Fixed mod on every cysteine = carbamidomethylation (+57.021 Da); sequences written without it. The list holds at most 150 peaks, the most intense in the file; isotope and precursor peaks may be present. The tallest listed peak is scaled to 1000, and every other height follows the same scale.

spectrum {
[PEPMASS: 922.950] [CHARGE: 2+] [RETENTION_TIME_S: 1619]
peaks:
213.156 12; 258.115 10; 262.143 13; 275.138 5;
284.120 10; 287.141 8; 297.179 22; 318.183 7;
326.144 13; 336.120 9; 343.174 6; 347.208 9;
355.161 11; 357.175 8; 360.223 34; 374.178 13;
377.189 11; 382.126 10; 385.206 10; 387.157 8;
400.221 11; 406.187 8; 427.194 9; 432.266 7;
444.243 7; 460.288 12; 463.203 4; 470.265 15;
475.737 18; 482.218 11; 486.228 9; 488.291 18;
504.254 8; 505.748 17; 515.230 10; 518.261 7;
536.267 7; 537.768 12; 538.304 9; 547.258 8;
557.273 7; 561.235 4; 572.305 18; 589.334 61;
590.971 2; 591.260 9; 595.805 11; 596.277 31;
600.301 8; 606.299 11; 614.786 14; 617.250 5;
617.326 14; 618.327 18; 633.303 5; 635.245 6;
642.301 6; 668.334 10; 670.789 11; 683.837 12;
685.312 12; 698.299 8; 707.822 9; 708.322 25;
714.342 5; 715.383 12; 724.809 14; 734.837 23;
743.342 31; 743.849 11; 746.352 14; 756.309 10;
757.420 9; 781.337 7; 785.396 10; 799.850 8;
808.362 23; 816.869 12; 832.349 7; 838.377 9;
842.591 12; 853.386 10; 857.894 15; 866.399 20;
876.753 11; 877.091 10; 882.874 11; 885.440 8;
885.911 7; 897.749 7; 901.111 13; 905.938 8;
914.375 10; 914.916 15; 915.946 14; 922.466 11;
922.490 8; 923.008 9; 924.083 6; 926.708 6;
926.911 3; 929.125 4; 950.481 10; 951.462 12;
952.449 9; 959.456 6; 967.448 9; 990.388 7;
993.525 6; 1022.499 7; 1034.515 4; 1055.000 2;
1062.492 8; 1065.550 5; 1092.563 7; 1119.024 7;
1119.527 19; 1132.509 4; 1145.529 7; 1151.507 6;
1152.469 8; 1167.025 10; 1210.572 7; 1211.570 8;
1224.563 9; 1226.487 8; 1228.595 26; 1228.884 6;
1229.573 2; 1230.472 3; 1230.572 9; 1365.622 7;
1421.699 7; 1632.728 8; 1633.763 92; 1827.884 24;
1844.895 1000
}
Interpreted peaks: 213.16 b2, 262.14 y2, 360.22 b3, 460.29 a5, 470.27 b5-H2O, 482.22 y4, 488.29 b5, 589.33 a6, 596.28 y5, 614.79 y12^2+, 617.33 b6, 670.79 y13-NH3^2+, 707.82 y14^2+, 734.84 y15-NH3^2+, 743.34 y15^2+, 743.85 y15^2+ M+1, 781.34 y7, 808.36 y16-NH3^2+, 816.87 y16^2+, 857.89 y17-NH3^2+, 866.40 y17^2+, 993.53 b10, 1210.57 y12-H2O, 1211.57 y12-H2O M+1, 1228.60 y12, 1632.73 y16
Peptide call: LVFAGEPAHAANANGYDK [90%]
Calculated mass: 1843.8853 Da
Bonds covered: 11 of 17
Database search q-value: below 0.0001
Source protein: DNA replication and repair protein RecF (recF, B8GXP9)
Neutral mass: 1843.885 Da

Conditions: The biological source of the sample is Caulobacter vibrioides NA1000. Digestion was done with trypsin. These spectra were measured on timsTOF Pro.